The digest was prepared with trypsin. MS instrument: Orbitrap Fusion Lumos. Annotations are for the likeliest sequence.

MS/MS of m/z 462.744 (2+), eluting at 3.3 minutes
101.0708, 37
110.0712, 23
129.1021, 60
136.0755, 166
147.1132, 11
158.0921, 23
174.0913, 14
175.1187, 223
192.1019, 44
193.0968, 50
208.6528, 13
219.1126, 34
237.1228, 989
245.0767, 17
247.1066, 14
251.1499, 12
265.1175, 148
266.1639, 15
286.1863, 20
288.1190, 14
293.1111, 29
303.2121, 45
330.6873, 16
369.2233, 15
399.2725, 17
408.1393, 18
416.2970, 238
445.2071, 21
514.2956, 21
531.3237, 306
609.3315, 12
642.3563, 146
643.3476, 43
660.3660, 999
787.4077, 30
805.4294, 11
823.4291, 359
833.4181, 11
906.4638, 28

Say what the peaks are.
m/z 660.3660: y(5)
m/z 237.1228: a(2)
m/z 823.4291: y(6)
m/z 531.3237: y(4)
m/z 416.2970: y(3)
m/z 175.1187: y(1)
m/z 136.0755: immonium Y
m/z 265.1175: b(2)
m/z 642.3563: y(5)-H2O
m/z 303.2121: y(2)
m/z 293.1111: int YE
m/z 158.0921: y(1)-NH3
m/z 514.2956: y(4)-NH3
m/z 286.1863: y(2)-NH3
m/z 408.1393: int YED
m/z 245.0767: int ED
m/z 399.2725: y(3)-NH3
m/z 330.6873: y(5)^2
m/z 266.1639: y(4)^2
m/z 247.1066: b(2)-H2O

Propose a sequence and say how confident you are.
TYEDLKR
Assignment confidence: confident